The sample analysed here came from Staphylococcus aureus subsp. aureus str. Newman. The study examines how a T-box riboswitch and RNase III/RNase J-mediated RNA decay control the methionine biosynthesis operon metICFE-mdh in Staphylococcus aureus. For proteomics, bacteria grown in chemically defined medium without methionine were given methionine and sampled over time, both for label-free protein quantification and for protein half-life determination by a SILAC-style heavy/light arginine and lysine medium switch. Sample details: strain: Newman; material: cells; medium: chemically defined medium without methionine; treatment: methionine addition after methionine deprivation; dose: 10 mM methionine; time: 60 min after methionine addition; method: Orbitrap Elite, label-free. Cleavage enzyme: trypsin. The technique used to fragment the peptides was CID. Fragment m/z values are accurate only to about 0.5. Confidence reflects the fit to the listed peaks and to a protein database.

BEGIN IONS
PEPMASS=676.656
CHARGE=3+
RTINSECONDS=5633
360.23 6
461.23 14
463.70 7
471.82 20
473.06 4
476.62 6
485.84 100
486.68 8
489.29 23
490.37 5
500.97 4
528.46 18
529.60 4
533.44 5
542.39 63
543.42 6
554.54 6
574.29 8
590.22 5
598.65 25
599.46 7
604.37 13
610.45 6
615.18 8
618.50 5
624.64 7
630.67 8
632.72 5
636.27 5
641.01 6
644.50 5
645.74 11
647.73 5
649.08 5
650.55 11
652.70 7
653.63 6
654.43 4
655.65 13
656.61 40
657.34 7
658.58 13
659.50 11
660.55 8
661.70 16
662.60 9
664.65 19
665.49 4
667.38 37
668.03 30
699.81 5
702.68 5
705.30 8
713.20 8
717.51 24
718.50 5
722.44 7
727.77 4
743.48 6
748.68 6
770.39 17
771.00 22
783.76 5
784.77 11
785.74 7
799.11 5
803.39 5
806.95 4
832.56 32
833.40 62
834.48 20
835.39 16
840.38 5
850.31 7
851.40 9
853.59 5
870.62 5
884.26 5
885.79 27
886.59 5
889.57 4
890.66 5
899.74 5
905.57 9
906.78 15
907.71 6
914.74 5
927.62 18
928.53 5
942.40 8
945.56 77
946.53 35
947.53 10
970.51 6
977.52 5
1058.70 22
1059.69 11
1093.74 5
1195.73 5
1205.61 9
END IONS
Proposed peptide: M(ox)E(-h2o)SDLMQHIIDLDEGKR [0.70]; or M(ox)ESD(-h2o)LMQHIIDLDEGKR [0.10]; or M(ox)ES(-h2o)DLMQHIIDLDEGKR [0.10]
The peaks do not settle the modification site.
Assigned peaks for the first candidate:
m/z 360.23: y3
m/z 489.29: y4
m/z 604.37: y5
m/z 717.51: y6
m/z 832.56: y7
m/z 945.56: y8
m/z 1058.70: y9
m/z 1195.73: y10
m/z 598.65: y10(2+)
m/z 784.77: y13(2+)
m/z 885.79: y15(2+)
m/z 461.23: b4
m/z 574.29: b5
m/z 705.30: b6
m/z 833.40: b7
m/z 970.51: b8
m/z 542.39: b9(2+)
m/z 656.61: b11(2+)
m/z 770.39: b13(2+)
m/z 485.84: b8(2+) or y12(3+)
m/z 927.62: b16(2+) or y8-18
m/z 490.37: y4 M+1
m/z 718.50: y6 M+1
m/z 834.48: b7 M+1
m/z 946.53: y8 M+1
m/z 1059.69: y9 M+1